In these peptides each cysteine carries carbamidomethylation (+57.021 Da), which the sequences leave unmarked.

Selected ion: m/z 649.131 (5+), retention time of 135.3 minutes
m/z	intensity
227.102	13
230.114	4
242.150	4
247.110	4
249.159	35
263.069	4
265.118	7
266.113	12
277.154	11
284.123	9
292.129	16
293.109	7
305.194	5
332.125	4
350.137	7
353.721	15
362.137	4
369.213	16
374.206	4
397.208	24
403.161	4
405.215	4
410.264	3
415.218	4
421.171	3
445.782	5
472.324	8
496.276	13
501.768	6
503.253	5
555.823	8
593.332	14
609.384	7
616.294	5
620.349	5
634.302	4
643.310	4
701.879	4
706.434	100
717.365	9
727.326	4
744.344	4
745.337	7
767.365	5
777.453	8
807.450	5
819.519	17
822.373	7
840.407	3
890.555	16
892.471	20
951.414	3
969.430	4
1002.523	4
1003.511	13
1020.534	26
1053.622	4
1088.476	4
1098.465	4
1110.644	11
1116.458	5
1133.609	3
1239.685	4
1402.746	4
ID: [Acetyl]-TTGIVM[Oxidation]DSGDGVTHTVPIYEGYALPHAILR 0.35
Peak annotations: y4 (472.324) | y5 +H (609.384) | y5^2 (305.194) | y6 +P (706.434) | y6^2 (353.721) | y7 +L (819.519) | y7^2 (410.264) | y8 +A (890.555) | y8^2 (445.782) | y9 +Y (1053.622) | y10 +G (1110.644) | y10^2 (555.823) | y11 +E (1239.685) | y11^2 (620.349) | y12 +Y (1402.746) | y12^2 (701.879) | b4 (415.218) | b2-H2O (227.102) | b3-H2O (284.123) | b4-H2O (397.208) | b5-H2O (496.276) | b6-H2O (643.310) | internal VM[Oxidation] (247.110) | internal IY-CO (249.159) | internal M[Oxidation]D (263.069) | internal IY (277.154) | internal GYA (292.129) | internal YEG-H2O (332.125) | internal YEG (350.137) | internal VM[Oxidation]D (362.137) | internal PIY (374.206) | internal GYAL (405.215) | internal EGYA (421.171) | internal PIYE (503.253)

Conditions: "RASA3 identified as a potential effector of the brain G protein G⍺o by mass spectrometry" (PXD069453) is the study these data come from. Sample origin: Mus musculus. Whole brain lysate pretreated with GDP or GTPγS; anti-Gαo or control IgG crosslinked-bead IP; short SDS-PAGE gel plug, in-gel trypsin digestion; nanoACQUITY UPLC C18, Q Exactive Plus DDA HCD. Proteolysis was carried out with trypsin. The experiment used Q Exactive Plus as its mass spectrometer.